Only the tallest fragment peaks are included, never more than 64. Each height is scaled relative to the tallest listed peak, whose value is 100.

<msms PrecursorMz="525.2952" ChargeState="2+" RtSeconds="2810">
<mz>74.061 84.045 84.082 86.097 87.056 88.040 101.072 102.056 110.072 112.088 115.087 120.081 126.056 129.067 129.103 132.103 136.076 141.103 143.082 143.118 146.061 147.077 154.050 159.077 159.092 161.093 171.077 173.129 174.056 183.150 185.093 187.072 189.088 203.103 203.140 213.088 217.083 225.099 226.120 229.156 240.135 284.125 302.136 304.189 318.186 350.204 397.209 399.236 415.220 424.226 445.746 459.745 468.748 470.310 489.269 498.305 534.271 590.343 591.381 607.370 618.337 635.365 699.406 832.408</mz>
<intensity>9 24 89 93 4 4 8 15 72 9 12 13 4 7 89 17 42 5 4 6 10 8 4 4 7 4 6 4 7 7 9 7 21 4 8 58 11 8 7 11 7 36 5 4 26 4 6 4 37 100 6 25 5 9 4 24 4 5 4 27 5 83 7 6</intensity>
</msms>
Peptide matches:
1. RELVHPDAL	firm, 99%
Mods: none
Formula: C46H76N14O14
Theoretical neutral mass: 1048.5665 Da
Precursor error: +8.9 ppm
Cleavages seen: 5 of 8
Source protein: Cyclin-dependent kinase 4 inhibitor D (CDKN2D, P55273)
Location: 30-38
Species: Homo sapiens
Precursor neutral mass: 1048.576 Da
Order not shown by the fragments: R1-L3, P6-D7
Assigned peaks:
84.05 immonium E-H2O
86.10 immonium L/I
88.04 immonium D
102.06 immonium E
110.07 immonium H
112.09 immonium R-NH3
132.10 y1
159.08 DA-CO internal
185.09 PD-CO internal
187.07 DA internal
203.14 y2
213.09 PD internal
284.13 PDA internal
318.19 b5++
397.21 y4-H2O
399.24 b3
415.22 y4
424.23 b7++
459.75 b8++
470.31 a4
498.31 b4
534.27 y5-H2O
607.37 a5
618.34 b5-NH3
635.37 b5

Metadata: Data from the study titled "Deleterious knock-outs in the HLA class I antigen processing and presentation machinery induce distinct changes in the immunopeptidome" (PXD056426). Biological source: Homo sapiens. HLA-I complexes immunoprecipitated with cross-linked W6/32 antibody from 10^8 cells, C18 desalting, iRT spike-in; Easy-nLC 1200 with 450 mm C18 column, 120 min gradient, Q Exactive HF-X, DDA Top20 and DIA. Conditions of this sample: strain: HAP1; material: cultured cells; extract: HLA class I immunopeptides (W6/32 immunoprecipitation). These peptides were analyzed without prior protease digestion. Fragmentation: HCD.